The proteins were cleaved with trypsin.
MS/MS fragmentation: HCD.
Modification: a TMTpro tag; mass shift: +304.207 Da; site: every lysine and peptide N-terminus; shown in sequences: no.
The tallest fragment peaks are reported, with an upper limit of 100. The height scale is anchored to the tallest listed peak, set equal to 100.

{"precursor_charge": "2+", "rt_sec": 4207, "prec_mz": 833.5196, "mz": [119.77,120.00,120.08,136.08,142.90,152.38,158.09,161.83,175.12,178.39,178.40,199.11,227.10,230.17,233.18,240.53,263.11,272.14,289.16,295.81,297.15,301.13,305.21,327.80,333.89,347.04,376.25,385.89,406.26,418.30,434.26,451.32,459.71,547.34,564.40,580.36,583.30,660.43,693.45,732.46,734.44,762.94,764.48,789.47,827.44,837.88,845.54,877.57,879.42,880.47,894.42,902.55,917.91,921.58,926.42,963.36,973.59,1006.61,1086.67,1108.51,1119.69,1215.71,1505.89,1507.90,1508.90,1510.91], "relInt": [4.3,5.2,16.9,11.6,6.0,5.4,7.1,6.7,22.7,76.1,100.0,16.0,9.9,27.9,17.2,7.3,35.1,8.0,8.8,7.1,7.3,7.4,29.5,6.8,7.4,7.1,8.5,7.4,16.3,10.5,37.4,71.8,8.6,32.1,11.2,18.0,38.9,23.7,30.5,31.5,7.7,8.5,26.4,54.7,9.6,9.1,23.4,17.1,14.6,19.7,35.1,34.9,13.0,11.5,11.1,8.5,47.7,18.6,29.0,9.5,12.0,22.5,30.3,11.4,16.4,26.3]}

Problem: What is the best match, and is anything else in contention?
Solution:
1. ELLELALEK - firm

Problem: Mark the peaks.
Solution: 305.21 [tag ion], 406.26 [a1], 434.26 [b1], 451.32 [y1], 547.34 [b2], 580.36 [y2], 660.43 [b3], 693.45 [y3], 764.48 [y4], 789.47 [b4], 877.57 [y5], 902.55 [b5], 973.59 [b6], 1006.61 [y6], 1086.67 [b7], 1119.69 [y7], 1215.71 [b8]